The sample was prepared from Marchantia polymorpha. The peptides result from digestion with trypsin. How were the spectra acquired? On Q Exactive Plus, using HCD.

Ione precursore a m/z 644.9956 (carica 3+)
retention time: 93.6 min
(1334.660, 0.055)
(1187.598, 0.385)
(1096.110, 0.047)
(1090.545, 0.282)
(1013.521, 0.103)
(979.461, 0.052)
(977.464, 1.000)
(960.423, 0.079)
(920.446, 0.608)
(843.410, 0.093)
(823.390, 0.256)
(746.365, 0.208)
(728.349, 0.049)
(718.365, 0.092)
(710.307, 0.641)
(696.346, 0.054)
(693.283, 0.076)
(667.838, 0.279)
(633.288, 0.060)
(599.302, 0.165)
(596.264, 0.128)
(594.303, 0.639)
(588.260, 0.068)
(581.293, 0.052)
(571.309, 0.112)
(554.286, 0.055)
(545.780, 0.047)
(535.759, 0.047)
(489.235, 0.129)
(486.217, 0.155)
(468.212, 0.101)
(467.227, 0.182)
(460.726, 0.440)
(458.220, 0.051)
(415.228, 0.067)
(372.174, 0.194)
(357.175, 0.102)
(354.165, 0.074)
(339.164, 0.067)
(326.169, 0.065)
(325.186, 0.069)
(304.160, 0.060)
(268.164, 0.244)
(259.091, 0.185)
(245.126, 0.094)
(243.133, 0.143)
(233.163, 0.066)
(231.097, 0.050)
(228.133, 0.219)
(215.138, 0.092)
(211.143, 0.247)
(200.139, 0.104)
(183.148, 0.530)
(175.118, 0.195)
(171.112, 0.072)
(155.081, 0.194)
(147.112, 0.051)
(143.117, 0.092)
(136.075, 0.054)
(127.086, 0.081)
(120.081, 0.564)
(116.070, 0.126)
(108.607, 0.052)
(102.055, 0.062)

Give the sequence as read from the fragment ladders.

At charge 3+, a precursor m/z of 644.9956 gives a neutral mass of 1931.965 Da.

Reading the y ions from the C-terminus, with water plus a proton (19.018) as the start:
y1 175.118: +156.100 = R
y2 304.160: +129.042 = E
y3 467.227: +163.067 = Y
y4 596.264: +129.037 = E
y5 710.307: +114.043 = N
y6 823.390: +113.083 = L/I
y7 920.446: +97.056 = P
y8 977.464: +57.018 = G
y9 1090.545: +113.081 = L/I
y10 1187.598: +97.053 = P
y11 1334.660: +147.062 = F
From the end of the y ladder to the whole peptide (MH+): 598.31 = a stretch of undetermined residues

b ladder as read from the N-terminus, with a proton (1.007) as the base:
b? 228.133: +227.126 = a mass that would fit A + R, or L/I + N, or Q + V
b? 357.175: +129.042 = E
b? 486.217: +129.042 = E
b? 599.302: +113.085 = L/I
b? 746.365: +147.063 = F
b? 843.410: +97.045 = P
b? 1013.521: +170.111 = a mass that would fit A + V, or G + L/I

Sequence with mass gaps: [227.126 Da]EELFPLGPLNEYER. Read L as L or I.

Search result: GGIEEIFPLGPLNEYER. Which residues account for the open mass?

227.126: GGI, 227.127 by calculation
Peptide mass: 1931.963 Da (calculated).

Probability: 99%
Peak annotations: 175.118: y1; 304.160: y2; 467.227: y3; 596.264: y4; 710.307: y5; 823.390: y6; 920.446: y7; 460.726: y7(2+); 977.464: y8; 489.235: y8(2+); 1090.545: y9; 545.780: y9(2+); 1187.598: y10; 594.303: y10(2+); 1334.660: y11; 667.838: y11(2+); 228.133: b3; 357.175: b4; 486.217: b5; 599.302: b6; 746.365: b7; 843.410: b8; 1013.521: b10; 693.283: y5-17; 339.164: b4-18; 468.212: b5-18; 581.293: b6-18; 728.349: b7-18; 200.139: a3; 458.220: a5; 571.309: a6; 127.086: GP-28 internal; 143.117: GI-28 internal; 155.081: GP internal; 171.112: GI internal; 183.148: PL-28 internal; 211.143: PL internal; 215.138: IE-28 internal; 231.097: EE-28 internal; 243.133: IE internal; 245.126: FP internal; 259.091: EE internal; 268.164: PLG internal; 325.186: PLN internal; 354.165: IEE-18 internal; 372.174: IEE internal; 102.055: immonium E; 120.081: immonium F; 136.075: immonium Y